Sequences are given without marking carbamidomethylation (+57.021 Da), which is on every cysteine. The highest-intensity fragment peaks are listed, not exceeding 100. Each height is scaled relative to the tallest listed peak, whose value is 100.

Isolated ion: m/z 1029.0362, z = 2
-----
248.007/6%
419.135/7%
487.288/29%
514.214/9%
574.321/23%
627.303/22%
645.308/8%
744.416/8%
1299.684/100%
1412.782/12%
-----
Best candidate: ISTDDLLPTDLEAVSPGSVK [0.90]
Molecular formula: C89H149N21O34 | Precursor error: +0.1 ppm | Matched intensity: 94% | Protein: Biorientation of chromosomes in cell division protein 1-like 1 isoform X1 (LOC113494958, A0A7E5VM79) | Species: Trichoplusia ni | Neutral mass: 2056.058 Da | Stretches of unproven order: I1-L6, P8-E12, A13-V14, P16-K20
Labelled peaks: 487.288 y5 | 574.321 y6 +S | 744.416 y8 +AV | 1299.684 y13 | 1412.782 y14 +L | 645.308 b6 | 514.214 b5-H2O | 627.303 b6-H2O

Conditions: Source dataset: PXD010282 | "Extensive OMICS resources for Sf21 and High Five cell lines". Species in the dataset: Spodoptera frugiperda and Trichoplusia ni. Sample details: strain: High Five; material: cells; extract: tryptic peptides, high pH reversed-phase prefractionated; method: MaxQuant Andromeda peak list, HCD FTMS. The proteins underwent trypsin digestion. Charge deconvolution was applied to those fragments whose charge was readable.